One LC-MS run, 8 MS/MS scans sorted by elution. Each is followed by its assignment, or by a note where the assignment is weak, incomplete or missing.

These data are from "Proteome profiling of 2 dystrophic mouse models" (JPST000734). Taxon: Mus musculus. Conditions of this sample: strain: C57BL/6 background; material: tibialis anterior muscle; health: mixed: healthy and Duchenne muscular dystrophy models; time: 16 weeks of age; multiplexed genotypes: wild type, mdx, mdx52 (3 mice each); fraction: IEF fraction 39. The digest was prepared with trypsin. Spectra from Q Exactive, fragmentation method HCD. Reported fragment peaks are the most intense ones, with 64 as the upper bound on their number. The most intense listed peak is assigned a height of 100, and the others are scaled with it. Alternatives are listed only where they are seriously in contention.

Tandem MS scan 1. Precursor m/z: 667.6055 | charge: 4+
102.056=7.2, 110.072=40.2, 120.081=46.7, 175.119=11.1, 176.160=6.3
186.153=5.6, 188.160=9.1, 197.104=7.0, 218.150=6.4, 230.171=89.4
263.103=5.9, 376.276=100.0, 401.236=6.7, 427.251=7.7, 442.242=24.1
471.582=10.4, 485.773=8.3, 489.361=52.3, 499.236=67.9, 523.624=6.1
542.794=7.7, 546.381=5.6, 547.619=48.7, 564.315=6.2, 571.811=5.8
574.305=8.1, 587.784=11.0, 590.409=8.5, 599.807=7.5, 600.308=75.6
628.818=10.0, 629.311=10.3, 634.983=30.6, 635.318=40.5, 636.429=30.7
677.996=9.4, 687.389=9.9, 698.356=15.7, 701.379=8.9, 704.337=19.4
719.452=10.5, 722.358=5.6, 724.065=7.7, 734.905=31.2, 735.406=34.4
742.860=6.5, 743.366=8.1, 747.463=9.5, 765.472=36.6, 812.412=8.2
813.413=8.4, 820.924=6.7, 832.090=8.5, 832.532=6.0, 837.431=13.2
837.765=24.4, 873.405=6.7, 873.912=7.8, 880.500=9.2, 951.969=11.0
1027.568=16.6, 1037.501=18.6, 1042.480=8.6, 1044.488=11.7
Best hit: (tmt)-D(-h2o)GDK(tmt)NNDGRIDFDEFLK(tmt) (45%) or (tmt)-DGD(-h2o)K(tmt)NNDGRIDFDEFLK(tmt) (45%)
The fragments leave the site open.
Fragment ions (top candidate): {"y1": 376.28, "y2": 489.36, "y3": 636.43, "y4": 765.47, "y5": 880.50, "y6": 1027.57, "y10^2": 734.91, "b3": 499.24, "b5^2": 485.77, "b6^2": 542.79, "b7^2": 600.31, "b8^2": 628.82, "b9^3": 471.58, "b11^2": 820.92, "b11^3": 547.62, "b13^2": 951.97, "b13^3": 634.98, "b14^3": 678.00, "y4-18": 747.46, "b9-17^2": 698.36, "b11-17^2": 812.41, "int DF": 263.10, "int DGRI": 442.24, "int DK(tmt)NN": 701.38, "Imm-E": 102.06, "Imm-F": 120.08, "intact tag": 230.17, "b13^3 13C": 635.32, "y10^2 13C": 735.41}

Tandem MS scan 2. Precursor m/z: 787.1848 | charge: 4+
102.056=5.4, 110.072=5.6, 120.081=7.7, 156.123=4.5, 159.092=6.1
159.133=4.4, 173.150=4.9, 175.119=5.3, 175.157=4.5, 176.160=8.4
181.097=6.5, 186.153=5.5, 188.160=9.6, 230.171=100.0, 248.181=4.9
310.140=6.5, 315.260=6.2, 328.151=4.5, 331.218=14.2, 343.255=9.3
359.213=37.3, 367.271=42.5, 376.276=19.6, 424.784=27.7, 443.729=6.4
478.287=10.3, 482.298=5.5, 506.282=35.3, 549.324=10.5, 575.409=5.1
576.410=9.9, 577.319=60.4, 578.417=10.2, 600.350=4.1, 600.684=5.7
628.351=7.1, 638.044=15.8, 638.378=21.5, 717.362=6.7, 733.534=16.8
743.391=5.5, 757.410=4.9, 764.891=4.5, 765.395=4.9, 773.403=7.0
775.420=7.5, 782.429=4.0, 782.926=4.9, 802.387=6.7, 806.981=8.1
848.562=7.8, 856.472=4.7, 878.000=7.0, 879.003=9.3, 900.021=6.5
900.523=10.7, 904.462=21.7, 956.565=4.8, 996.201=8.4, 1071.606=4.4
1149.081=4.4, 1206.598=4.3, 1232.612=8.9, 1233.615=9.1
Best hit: (tmt)-EFAPTEVNDIWK(tmt)YEDDK(tmt)K(tmt) with an M+2 precursor (98%)
Molecular formula: C133[13C]16H227N27[15N]4O42
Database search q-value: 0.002
Order not shown by the fragments: P4-T5, V7-D9, Y13-E14
Fragment ions: {"y1": 376.28, "y2": 733.53, "y2^2": 367.27, "y3": 848.56, "y3^2": 424.78, "y4^2": 482.30, "y6^2": 628.35, "y7^2": 806.98, "y8^2": 900.02, "y8^3": 600.35, "y9^2": 956.57, "y9^3": 638.04, "y15^3": 856.47, "b1": 359.21, "b2": 506.28, "b3": 577.32, "b5": 775.42, "b6": 904.46, "b9": 1232.61, "b5-18": 757.41, "a1": 331.22, "a2": 478.29, "a3": 549.32, "prec-17^4": 782.43, "int PTE-18": 310.14, "int PTE": 328.15, "int EDDK(tmt)": 717.36, "int K(tmt)YED": 765.40, "Imm-E": 102.06, "Imm-F": 120.08, "Imm-W": 159.09, "intact tag": 230.17, "y8^3 13C": 600.68, "y9^3 13C": 638.38, "y8^2 13C": 900.52, "b9 13C": 1233.62}

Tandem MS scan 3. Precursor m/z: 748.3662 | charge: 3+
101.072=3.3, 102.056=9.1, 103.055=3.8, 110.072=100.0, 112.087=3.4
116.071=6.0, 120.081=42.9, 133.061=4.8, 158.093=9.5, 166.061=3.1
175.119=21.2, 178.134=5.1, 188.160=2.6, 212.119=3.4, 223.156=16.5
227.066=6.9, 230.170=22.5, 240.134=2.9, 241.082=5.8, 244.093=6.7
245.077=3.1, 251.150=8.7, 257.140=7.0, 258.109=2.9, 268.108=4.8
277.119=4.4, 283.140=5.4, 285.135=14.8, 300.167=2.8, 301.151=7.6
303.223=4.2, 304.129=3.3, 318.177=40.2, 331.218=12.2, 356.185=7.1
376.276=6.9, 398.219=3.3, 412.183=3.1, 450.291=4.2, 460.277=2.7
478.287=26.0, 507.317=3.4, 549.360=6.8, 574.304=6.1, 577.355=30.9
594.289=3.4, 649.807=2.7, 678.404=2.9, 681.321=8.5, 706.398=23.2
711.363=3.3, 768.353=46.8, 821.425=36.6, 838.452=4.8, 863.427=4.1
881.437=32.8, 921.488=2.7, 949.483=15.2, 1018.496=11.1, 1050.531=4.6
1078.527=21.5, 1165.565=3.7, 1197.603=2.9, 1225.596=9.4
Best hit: (tmt)-TFVEDQEFHISSFEE(me)R (90%)
Molecular formula: C98[13C]4H148N23[15N]O33
Mass error: +1.0 ppm
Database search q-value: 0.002
Order not shown by the fragments: F13-E14
Fragment ions: {"y1": 175.12, "y2": 318.18, "y4": 594.29, "y5": 681.32, "y6": 768.35, "y7": 881.44, "y8": 1018.50, "y9": 1165.57, "b1": 331.22, "b2": 478.29, "b3": 577.36, "b4": 706.40, "b5": 821.43, "b6": 949.48, "b7": 1078.53, "b8": 1225.60, "y1-17": 158.09, "y2-18": 300.17, "y2-17": 301.15, "y7-18": 863.43, "b2-18": 460.28, "a1": 303.22, "a2": 450.29, "a3": 549.36, "a4": 678.40, "a6": 921.49, "a7": 1050.53, "a8": 1197.60, "int HI-28": 223.16, "int ED-18": 227.07, "int DQ": 244.09, "int ED": 245.08, "int HI": 251.15, "int FH-28": 257.14, "int QE": 258.11, "int EF": 277.12, "int FH": 285.14, "int FHI": 398.22, "Imm-Q": 101.07, "Imm-E": 102.06, "Imm-H": 110.07, "Imm-R-17": 112.09, "Imm-F": 120.08, "intact tag": 230.17}

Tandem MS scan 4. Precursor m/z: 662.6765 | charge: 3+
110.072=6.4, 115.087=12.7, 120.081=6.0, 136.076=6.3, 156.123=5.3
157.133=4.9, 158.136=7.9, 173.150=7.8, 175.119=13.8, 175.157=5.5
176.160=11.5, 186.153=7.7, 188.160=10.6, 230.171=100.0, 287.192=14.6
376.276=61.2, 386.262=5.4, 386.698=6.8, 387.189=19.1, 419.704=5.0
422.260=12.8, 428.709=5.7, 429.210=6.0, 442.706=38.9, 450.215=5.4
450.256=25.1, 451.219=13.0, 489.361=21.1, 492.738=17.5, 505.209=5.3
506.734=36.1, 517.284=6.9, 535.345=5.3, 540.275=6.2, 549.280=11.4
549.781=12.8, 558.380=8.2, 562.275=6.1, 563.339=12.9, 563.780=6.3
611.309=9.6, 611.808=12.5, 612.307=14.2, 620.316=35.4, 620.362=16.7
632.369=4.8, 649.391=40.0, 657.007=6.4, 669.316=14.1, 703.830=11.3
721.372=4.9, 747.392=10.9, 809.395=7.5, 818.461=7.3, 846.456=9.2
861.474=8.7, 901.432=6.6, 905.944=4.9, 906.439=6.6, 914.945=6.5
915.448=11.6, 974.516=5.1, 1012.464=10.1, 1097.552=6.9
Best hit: (tmt)-GYLGPEQLPDC(cam)LK(tmt) with a calcium ion in place of two protons (+37.947 Da) (unlocalised) (90%)
Fragment ions: {"y1": 376.28, "y2": 489.36, "y3": 649.39, "y5": 861.47, "b1": 287.19, "b2": 450.26, "b3": 563.34, "b4": 620.36, "b7": 1012.46, "y3-17": 632.37, "y4-17": 747.39, "y10-17^2": 703.83, "a2": 422.26, "a3": 535.35, "Imm-Y": 136.08, "intact tag": 230.17}

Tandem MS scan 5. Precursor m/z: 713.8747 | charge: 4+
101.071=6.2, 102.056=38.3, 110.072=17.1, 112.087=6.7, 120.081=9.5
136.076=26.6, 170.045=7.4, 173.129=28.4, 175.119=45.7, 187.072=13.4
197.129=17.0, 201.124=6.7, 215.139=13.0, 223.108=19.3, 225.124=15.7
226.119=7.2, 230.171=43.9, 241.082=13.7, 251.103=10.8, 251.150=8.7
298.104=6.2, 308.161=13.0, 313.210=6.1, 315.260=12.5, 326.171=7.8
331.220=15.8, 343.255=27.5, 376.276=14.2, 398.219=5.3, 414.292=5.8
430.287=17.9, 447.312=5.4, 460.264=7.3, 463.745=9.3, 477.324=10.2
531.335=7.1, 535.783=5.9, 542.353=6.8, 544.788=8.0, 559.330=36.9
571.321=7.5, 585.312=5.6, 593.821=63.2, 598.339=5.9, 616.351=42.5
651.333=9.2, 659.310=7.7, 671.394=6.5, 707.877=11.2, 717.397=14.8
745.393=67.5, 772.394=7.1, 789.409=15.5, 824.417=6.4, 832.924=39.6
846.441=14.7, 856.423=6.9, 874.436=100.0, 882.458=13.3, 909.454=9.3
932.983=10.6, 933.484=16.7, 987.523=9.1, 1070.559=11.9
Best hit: (tmt)-ISEGEELTVSYIDFLHLSEERR with an M+1 precursor (99%)
Molecular formula: C123[13C]4H200N31[15N]O42
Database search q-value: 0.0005
Order not shown by the fragments: S10-Y11, F14-L15, H16-L17, S18-E19
Fragment ions: {"y1": 175.12, "y2": 331.22, "y3": 460.26, "y5^3": 226.12, "y7^2": 463.75, "y9^2": 593.82, "y10^2": 651.33, "y11^2": 707.88, "y13^2": 832.92, "y14^2": 882.46, "y15^2": 932.98, "b1": 343.26, "b2": 430.29, "b3": 559.33, "b4": 616.35, "b5": 745.39, "b6": 874.44, "b7": 987.52, "y2-18": 313.21, "y5-17": 659.31, "y6-17": 772.39, "y7-17": 909.45, "y9-17^2": 585.31, "y13-17^2": 824.42, "b4-18": 598.34, "b6-18": 856.42, "b8-18": 1070.56, "a1": 315.26, "a3": 531.34, "a5": 717.40, "a6": 846.44, "int TV-28": 173.13, "int EG": 187.07, "int LT-18": 197.13, "int TV": 201.12, "int LT": 215.14, "int SY-28": 223.11, "int SY": 251.10, "int LH": 251.15, "int FLH": 398.22, "Imm-E": 102.06, "Imm-H": 110.07, "Imm-R-17": 112.09, "Imm-F": 120.08, "Imm-Y": 136.08, "intact tag": 230.17, "y15^2 13C": 933.48}

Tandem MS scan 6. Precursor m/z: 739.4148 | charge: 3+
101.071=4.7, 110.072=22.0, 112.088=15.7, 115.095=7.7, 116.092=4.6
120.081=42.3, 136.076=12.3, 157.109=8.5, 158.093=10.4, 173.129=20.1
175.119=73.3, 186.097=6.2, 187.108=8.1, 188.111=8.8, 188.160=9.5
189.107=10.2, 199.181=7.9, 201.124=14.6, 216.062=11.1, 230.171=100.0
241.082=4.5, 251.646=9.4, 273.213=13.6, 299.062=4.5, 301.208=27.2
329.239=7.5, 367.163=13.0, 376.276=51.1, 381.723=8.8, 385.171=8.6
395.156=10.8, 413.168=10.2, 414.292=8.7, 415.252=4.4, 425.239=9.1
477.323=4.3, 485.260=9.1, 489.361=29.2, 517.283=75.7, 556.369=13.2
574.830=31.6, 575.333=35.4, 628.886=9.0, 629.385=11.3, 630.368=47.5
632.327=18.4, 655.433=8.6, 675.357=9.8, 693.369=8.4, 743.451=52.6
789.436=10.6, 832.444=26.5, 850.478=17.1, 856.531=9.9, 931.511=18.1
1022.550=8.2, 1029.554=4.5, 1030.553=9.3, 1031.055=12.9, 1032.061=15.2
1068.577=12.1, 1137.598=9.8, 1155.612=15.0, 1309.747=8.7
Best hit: (tmt)-ATDLLLD(-h2o)DSLVSLFGNRR (45%) or (tmt)-ATDLLLDD(-h2o)SLVSLFGNRR (45%)
The fragments leave the site open.
Fragment ions (top candidate): {"y1": 175.12, "y4^2": 251.65, "y6^2": 381.72, "y7^2": 425.24, "y10^2": 574.83, "y15^2": 850.48, "b1": 301.21, "b3": 517.28, "b4": 630.37, "b5": 743.45, "b6": 856.53, "b8": 1068.58, "b9": 1155.61, "y1-18": 157.11, "y1-17": 158.09, "y4-17": 485.26, "y5-17": 632.33, "y7-17": 832.44, "y8-17": 931.51, "b9-18": 1137.60, "a1": 273.21, "int SL-28": 173.13, "int VS": 187.11, "int SL": 201.12, "int LD(-h2o)DS": 413.17, "Imm-R-17": 112.09, "Imm-F": 120.08, "intact tag": 230.17, "y10^2 13C": 575.33}

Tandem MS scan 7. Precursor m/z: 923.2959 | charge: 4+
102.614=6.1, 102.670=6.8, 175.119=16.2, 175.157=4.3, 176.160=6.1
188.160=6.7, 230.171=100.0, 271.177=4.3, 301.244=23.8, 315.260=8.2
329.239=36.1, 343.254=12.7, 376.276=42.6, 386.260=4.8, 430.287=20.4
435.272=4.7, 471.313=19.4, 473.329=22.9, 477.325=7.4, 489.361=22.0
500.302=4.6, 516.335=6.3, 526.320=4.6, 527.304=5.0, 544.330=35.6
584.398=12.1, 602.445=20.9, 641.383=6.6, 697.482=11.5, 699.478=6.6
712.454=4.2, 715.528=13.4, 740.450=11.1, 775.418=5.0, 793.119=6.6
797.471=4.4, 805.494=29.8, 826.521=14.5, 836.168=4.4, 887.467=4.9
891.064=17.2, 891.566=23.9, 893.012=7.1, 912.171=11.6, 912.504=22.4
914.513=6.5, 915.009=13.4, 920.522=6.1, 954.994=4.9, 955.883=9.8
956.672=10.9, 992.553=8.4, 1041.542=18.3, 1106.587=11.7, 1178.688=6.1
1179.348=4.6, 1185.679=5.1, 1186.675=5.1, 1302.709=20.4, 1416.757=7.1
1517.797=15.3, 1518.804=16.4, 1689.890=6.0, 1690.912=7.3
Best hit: (tmt)-LQLLEPFDK(tmt)W(kyn)DGK(tmt)DLEDLQILIK(tmt) (80%)
Fragment ions: {"y1": 376.28, "y2": 489.36, "y3": 602.45, "y4": 715.53, "y6": 956.67, "b1": 343.25, "b2": 471.31, "b3": 584.40, "b4": 697.48, "b5": 826.52, "b8": 1185.68, "b14^3": 793.12, "b17^3": 912.17, "b19^3": 992.55, "a1": 315.26, "intact tag": 230.17, "b17^3 13C": 912.50, "b8 13C": 1186.68}

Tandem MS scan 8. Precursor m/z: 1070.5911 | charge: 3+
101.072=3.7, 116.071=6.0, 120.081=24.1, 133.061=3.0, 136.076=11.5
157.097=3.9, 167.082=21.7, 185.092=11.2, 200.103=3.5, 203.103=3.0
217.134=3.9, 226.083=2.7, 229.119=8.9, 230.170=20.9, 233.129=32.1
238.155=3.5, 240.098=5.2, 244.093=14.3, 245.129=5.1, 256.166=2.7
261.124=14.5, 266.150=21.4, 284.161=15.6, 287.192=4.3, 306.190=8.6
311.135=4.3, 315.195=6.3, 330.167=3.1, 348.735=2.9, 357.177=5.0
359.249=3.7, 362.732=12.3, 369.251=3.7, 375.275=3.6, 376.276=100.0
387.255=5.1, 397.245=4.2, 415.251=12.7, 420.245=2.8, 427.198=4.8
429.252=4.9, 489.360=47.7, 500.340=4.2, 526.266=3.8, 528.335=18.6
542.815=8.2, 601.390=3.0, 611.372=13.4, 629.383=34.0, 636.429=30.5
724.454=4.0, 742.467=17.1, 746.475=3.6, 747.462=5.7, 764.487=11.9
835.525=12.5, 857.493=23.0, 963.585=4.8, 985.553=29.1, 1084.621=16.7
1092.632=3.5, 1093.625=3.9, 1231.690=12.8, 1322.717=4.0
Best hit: (tmt)-GQLTIDQVFPYPSVLSE(me)EQAQFLK(tmt) (80%) or (tmt)-GQLTIDQVFPYPSVLSEE(me)QAQFLK(tmt) (10%)
The fragments leave the site open.
Fragment ions (top candidate): {"y1": 376.28, "y2": 489.36, "y3": 636.43, "y4": 764.49, "y5": 835.53, "y6": 963.59, "y7": 1092.63, "y9": 1322.72, "b1": 287.19, "b2": 415.25, "b3": 528.34, "b4": 629.38, "b5": 742.47, "b6": 857.49, "b7": 985.55, "b8": 1084.62, "b9": 1231.69, "y1-17": 359.25, "y4-18": 746.48, "y4-17": 747.46, "b2-18": 397.25, "b4-18": 611.37, "b5-18": 724.45, "a2": 387.26, "a3": 500.34, "a4": 601.39, "int PS-28": 157.10, "int PS-18": 167.08, "int PS": 185.09, "int QA": 200.10, "int FP-28": 217.13, "int ID": 229.12, "int PY-28": 233.13, "int DQ": 244.09, "int FP": 245.13, "int PY": 261.12, "int PSV-18": 266.15, "int PSV": 284.16, "int TID": 330.17, "int IDQ": 357.18, "Imm-Q": 101.07, "Imm-F": 120.08, "Imm-Y": 136.08, "intact tag": 230.17}